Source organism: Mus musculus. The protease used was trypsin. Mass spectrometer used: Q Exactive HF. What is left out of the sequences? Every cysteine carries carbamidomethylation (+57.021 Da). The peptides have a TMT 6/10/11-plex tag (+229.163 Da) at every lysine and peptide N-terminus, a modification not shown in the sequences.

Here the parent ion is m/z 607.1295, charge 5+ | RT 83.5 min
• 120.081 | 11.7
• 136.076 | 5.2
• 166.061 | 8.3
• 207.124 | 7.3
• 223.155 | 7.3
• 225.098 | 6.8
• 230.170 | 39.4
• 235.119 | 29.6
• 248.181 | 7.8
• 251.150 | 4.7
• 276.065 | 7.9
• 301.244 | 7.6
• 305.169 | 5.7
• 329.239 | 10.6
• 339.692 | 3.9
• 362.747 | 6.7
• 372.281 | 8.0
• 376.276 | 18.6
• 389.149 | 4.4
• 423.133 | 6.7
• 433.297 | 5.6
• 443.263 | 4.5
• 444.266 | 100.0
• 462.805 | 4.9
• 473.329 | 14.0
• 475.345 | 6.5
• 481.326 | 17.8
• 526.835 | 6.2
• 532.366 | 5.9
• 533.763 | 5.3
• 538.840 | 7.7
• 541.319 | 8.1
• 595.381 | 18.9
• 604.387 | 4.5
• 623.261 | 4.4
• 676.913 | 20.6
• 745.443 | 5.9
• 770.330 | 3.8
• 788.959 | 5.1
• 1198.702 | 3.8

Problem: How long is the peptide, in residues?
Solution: The peptide has 19 residues.

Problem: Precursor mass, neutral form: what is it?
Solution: A neutral mass of 3030.611 Da follows from (m/z − 1.00728) × 5.

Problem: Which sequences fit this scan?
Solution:
* VDPHLCDFLESHYLDKEVK (prob. 0.99)

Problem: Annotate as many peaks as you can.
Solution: F immonium at 120.081 | Y immonium at 136.076 | int. PH-CO at 207.124 | int. HL-CO at 223.155 | int. SH at 225.098 | tag ion at 230.170 | int. PH at 235.119 | int. HL at 251.150 | int. CD at 276.065 | a1 at 301.244 | b1 at 329.239 | b4^2 at 339.692 | y1 at 376.276 | int. LCD at 389.149 | int. CDF at 423.133 | b2 at 444.266 | y2 at 475.345 | y4^2 at 481.326 | b7^2 at 533.763 | y5^2 at 538.840 | b3 at 541.319 | y6^2 at 595.381 | y3 at 604.387 | int. PHLCD at 623.261 | y7^2 at 676.913 | y8^2 at 745.443 | int. PHLCDF at 770.330 | y9^2 at 788.959

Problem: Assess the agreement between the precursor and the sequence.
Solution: Theoretical m/z = 607.1291, thus error = +0.6 ppm.